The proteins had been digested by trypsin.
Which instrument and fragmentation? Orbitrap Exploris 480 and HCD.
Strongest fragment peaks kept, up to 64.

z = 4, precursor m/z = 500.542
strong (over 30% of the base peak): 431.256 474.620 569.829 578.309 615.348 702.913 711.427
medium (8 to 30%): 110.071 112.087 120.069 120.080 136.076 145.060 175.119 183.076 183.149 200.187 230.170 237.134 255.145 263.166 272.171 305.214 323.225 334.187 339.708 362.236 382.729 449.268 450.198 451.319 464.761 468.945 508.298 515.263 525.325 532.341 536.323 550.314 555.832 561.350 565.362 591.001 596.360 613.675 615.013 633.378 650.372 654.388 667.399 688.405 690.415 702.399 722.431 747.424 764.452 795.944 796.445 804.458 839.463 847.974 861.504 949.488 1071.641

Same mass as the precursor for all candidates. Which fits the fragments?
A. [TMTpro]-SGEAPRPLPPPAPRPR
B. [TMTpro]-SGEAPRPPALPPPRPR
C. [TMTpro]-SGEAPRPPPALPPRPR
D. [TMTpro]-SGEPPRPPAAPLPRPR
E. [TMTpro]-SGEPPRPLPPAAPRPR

(E)
Matches (b and y ions) = 11 for A, 9 for B, 9 for C, 12 for D and 20 for E.

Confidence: firm
Matched peaks: y1 (175.12) | y2 (272.17) | y4 (525.33) | y4^2+ (263.17) | y5 (596.36) | y6 (667.40) | y7 (764.45) | y7^2+ (382.73) | y8 (861.50) | y8^2+ (431.26) | y10 (1071.64) | y10^2+ (536.32) | y13^2+ (711.43) | y13^3+ (474.62) | y15^2+ (804.46) | b2 (449.27) | b3 (578.31) | b6^2+ (464.76) | b8^2+ (569.83) | b11^2+ (702.40) | y2-NH3 (255.15) | y4-NH3 (508.30) | y6-NH3 (650.37) | y7-NH3 (747.42) | y12-NH3^2+ (654.39) | y13-NH3^2+ (702.91) | y15-NH3^2+ (795.94) | a3 (550.31) | int PPRPL (561.35) | immonium R-NH3 (112.09) | tag ion (305.21) | y15-NH3^2+ 13C (796.45)